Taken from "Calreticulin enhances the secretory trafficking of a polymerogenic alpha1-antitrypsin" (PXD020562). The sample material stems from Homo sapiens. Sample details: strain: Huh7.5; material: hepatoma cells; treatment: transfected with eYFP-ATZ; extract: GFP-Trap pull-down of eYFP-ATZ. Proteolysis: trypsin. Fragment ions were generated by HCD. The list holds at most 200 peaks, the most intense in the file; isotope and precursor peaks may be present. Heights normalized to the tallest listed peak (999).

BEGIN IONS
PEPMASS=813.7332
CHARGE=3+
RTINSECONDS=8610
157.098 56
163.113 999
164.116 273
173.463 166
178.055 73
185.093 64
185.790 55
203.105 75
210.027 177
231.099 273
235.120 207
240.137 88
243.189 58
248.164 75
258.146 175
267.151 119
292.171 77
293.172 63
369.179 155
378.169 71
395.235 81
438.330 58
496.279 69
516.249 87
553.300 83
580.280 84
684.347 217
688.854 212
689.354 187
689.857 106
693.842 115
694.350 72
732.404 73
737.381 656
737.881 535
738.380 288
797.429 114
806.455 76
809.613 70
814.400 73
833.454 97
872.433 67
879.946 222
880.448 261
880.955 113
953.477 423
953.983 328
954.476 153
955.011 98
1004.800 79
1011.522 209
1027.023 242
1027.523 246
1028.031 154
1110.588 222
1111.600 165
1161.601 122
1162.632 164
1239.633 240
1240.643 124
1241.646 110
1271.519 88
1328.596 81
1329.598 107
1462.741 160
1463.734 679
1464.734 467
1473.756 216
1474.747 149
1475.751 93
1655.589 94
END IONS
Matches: {"GVTEFFGLDPHEVDVLMGTFTK": "99%"}
Modifications: none; Theoretical neutral mass: 2438.1828 Da; Matched intensity: 61%; Bonds covered: 16 of 21; Protein match: Serine palmitoyltransferase 3 (SPTLC3, Q9NUV7); Protein positions: 350-371; Species: Homo sapiens; Stretches of unproven order: G1-V2, G7-D9, D14-V15, T21-K22
Explained peaks: y2 248.164; y3 395.235; y4 496.279; y5 553.300; y6 684.347; y7 797.429; y9 1011.522; y10 1110.588; y11 1239.633; y12++ 688.854; y13 1473.756; y13++ 737.381; y16++ 879.946; y17++ 953.477; y18++ 1027.023; b2 157.098; b3 258.146; b12 1329.598; b3-H2O 240.137; b4-H2O 369.179; b5-H2O 516.249; internal-TE-CO 203.105; internal-TE 231.099; internal-PH 235.120; internal-TEF 378.169; y12++ M+1 689.354; y12++ M+2 689.857; y13++ M+1 737.881; y13++ M+2 738.380; y16++ M+1 880.448; y16++ M+2 880.955; y17++ M+1 953.983; y17++ M+2 954.476; y18++ M+1 1027.523; y18++ M+2 1028.031; y10 M+1 1111.600; y11 M+1 1240.643; y11 M+2 1241.646; y13 M+1 1474.747; y13 M+2 1475.751